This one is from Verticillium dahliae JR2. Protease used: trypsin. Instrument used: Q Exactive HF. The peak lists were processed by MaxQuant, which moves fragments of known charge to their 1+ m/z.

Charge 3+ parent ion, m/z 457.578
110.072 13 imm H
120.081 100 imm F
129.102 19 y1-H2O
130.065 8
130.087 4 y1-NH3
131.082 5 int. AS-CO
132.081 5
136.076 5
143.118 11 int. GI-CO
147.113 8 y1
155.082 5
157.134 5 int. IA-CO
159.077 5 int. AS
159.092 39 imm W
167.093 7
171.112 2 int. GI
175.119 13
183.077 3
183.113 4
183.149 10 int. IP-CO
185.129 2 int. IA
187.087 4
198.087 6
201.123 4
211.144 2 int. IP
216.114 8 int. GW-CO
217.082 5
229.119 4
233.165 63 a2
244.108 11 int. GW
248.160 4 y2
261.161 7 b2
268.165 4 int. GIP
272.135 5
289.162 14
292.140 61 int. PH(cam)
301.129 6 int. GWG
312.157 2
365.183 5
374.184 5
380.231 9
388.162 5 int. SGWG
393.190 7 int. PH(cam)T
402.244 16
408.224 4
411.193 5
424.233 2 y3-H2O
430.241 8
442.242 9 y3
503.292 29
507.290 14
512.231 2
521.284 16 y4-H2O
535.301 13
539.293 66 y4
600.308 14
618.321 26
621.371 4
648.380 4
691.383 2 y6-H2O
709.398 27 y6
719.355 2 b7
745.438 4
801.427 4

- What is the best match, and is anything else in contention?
  FIASGWGIPH(cam)TK 90%

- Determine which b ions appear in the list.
  b2 and b7.

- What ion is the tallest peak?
  That peak, m/z 120.081, is imm F: the immonium ion of phenylalanine.

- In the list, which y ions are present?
  y1, y2, y3, y4 and y6.